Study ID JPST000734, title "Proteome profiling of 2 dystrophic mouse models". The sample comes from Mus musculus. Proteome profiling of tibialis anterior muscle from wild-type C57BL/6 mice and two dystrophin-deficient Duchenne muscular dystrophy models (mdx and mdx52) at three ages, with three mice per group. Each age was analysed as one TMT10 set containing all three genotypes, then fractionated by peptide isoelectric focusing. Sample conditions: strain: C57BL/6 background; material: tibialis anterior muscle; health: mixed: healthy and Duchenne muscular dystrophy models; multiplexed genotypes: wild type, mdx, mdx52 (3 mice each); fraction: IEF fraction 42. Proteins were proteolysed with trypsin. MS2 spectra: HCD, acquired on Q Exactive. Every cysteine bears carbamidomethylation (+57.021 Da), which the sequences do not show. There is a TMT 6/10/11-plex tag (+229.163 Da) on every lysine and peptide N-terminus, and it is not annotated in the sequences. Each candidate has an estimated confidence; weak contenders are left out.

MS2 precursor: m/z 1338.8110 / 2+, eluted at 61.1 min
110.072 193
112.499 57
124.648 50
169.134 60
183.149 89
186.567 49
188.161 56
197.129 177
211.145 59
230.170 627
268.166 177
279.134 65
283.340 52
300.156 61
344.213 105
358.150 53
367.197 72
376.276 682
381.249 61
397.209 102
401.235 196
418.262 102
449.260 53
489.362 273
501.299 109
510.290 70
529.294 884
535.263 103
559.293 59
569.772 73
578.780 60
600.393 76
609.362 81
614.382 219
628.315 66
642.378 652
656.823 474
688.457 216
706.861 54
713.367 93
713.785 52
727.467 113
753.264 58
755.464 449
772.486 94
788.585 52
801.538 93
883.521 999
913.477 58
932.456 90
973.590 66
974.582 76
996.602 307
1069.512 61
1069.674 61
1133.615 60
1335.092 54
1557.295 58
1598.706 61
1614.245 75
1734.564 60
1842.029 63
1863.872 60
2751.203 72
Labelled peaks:
169.13  internal PV-CO
183.15  internal LP-CO
197.13  internal PV
211.15  internal LP
230.17  intact tag
268.17  internal PVA
300.16  internal VAE
344.21  b1+
376.28  y1+
381.25  internal LPVA
397.21  internal PVAE
401.24  b2+
489.36  y2+
501.30  a3+
510.29  internal PVAEI
529.29  b3+
600.39  y3-NH3+
609.36  internal PVAEIV
614.38  a4+
642.38  b4+
688.46  y4+
727.47  a5+
755.46  b5+
801.54  y5+
883.52  b6+
973.59  y7+
996.60  b7+
Top candidate: NGQLIQLPVAEIVVGDIAQIK (confidence 99%)
PTMs: only the fixed ones
Formula: C116[13C]8H212N28[15N]2O34
Monoisotopic mass: 2675.5991 Da
Backbone bonds with an ion: 12 of 20
Species: Mus musculus